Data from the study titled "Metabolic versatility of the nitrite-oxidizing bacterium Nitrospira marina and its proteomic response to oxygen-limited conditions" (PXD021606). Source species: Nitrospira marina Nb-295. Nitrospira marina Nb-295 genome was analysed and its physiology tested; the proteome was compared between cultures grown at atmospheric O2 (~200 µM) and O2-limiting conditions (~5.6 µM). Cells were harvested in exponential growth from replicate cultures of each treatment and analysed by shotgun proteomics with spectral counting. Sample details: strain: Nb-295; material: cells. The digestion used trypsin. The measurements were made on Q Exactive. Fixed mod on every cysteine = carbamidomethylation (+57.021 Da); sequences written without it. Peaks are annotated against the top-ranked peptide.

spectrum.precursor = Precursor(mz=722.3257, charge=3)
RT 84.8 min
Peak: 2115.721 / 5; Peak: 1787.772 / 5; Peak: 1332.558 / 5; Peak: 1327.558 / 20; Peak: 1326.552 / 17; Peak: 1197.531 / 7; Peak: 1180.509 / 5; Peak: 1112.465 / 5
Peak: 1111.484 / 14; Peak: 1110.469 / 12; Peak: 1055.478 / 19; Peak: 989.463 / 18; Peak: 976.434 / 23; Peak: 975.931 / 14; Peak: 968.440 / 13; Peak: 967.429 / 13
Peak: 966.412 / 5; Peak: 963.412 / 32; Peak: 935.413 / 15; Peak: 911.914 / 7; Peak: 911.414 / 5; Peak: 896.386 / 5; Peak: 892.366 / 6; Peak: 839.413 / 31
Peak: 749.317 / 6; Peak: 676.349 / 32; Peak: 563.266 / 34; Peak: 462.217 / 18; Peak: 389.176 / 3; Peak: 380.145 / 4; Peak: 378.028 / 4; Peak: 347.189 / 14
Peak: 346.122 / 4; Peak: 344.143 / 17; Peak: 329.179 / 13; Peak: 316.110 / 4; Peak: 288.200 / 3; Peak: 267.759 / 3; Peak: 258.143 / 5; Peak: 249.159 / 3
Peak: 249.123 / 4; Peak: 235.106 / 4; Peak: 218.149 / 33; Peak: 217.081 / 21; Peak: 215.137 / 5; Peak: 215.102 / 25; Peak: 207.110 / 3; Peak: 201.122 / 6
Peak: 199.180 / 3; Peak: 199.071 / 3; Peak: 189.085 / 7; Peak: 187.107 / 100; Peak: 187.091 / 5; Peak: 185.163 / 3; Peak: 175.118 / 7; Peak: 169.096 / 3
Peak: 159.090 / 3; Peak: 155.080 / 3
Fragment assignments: 218.15: y2 | 347.19: y3 | 563.27: y5 | 676.35: y6 | 839.41: y7 | 968.44: y8 | 1055.48: y9 | 911.41: y15 2+ | 975.93: y16 2+ | 215.10: b2 | 344.14: b3 | 892.37: b7 | 963.41: b8 | 1110.47: b9 | 1197.53: b10 | 1326.55: b11 | 201.12: y2-NH3 | 329.18: y3-H2O | 967.43: y16-NH3 2+ | 187.11: a2 | 935.41: a8 | 189.09: SE-CO internal | 199.07: SE-H2O internal | 207.11: YA-CO internal | 217.08: SE internal | 235.11: YA internal | 346.12: SEE internal | 380.15: SEY internal | 911.91: y15 2+ iso1 | 976.43: y16 2+ iso1 | 1327.56: b11 iso1
Top candidate: N(deam)VENDRYAFSEYISEEAK 0.98
Modified residues: deamidation on N1
Error: -2.0 ppm
Intensity explained: 78%
Bond coverage: 11 of 17
Order taken from the database: N1-V2, N4-Y7, S14-E15, A17-K18